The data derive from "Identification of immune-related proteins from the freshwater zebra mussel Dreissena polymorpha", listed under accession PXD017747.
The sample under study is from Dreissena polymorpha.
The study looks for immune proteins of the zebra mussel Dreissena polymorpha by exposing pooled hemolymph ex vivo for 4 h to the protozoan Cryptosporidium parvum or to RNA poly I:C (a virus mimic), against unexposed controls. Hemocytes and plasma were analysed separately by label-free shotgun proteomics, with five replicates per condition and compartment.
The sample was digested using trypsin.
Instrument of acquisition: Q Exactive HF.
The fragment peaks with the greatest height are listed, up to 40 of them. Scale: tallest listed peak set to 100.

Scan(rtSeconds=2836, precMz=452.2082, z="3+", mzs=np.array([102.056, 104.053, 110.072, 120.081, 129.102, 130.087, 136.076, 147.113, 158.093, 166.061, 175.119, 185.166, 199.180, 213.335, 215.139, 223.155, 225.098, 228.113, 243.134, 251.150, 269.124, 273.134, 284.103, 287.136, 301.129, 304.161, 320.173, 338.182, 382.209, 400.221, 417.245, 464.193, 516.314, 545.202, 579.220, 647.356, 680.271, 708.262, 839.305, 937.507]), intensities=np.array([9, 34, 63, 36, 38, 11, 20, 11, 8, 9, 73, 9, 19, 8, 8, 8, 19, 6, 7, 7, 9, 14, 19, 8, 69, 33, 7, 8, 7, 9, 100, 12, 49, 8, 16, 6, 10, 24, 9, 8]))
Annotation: [(175.119, "y1 +R"), (304.161, "y2 +E"), (417.245, "y3 +L"), (516.314, "y4 +V"), (647.356, "y5 +M"), (301.129, "b2 +YH"), (464.193, "b3 +Y"), (579.220, "b4 +D"), (708.262, "b5 +E"), (839.305, "b6 +M"), (158.093, "y1-17"), (287.136, "y2-17"), (400.221, "y3-17"), (273.134, "a2"), (680.271, "a5"), (215.139, "LE-28 internal"), (243.134, "LE internal"), (545.202, "HYDE internal"), (102.056, "imm. E"), (104.053, "imm. M"), (110.072, "imm. H"), (136.076, "imm. Y")]
Likeliest peptide: YHYDEMVLER
ID confidence: firm
PTMs: none; Formula: C60H87N15O19S; Calculated monoisotopic mass: 1353.6023 Da; Mass error: +0.3 ppm; Explained intensity: 71%; Bond coverage: 8 of 9; Measured neutral mass: 1353.603 Da; Order not shown by the fragments: Y1-H2